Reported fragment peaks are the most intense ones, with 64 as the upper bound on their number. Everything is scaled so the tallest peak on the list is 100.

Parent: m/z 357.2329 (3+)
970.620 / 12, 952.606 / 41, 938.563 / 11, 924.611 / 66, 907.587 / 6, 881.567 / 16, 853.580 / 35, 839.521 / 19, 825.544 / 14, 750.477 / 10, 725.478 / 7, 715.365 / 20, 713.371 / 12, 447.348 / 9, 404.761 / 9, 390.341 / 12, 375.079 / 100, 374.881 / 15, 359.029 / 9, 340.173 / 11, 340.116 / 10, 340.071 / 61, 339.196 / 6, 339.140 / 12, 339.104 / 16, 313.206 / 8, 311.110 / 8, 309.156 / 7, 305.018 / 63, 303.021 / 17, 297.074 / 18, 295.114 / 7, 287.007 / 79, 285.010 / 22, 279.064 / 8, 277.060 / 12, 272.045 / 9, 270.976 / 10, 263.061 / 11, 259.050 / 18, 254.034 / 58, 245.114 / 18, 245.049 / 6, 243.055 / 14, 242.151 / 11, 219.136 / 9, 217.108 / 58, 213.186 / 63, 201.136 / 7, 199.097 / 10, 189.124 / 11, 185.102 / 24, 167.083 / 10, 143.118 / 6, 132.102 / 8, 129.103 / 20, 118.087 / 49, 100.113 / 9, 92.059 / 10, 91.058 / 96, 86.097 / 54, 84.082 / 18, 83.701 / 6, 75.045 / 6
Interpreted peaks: [(118.087, "y1 +V"), (189.124, "y2 +A"), (970.620, "y8"), (881.567, "b7"), (952.606, "b8 +A"), (825.544, "y7-NH3"), (750.477, "b6-H2O"), (853.580, "a7"), (924.611, "a8"), (84.082, "imm. K-NH3"), (86.097, "imm. L/I")]
Peptide: VQRKKQIAV - fairly confident, 90%
Modified residues: none
Share of listed intensity explained: 23%
Cleavages seen: 3 of 8
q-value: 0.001
Protein match: Flotillin-2 (FLOT2, Q14254)
Protein's organism: Homo sapiens

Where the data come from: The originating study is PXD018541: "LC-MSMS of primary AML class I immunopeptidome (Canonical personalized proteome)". The sample under study is from Homo sapiens. No digest: the peptides were measured without adding a protease. Run on Q Exactive HF.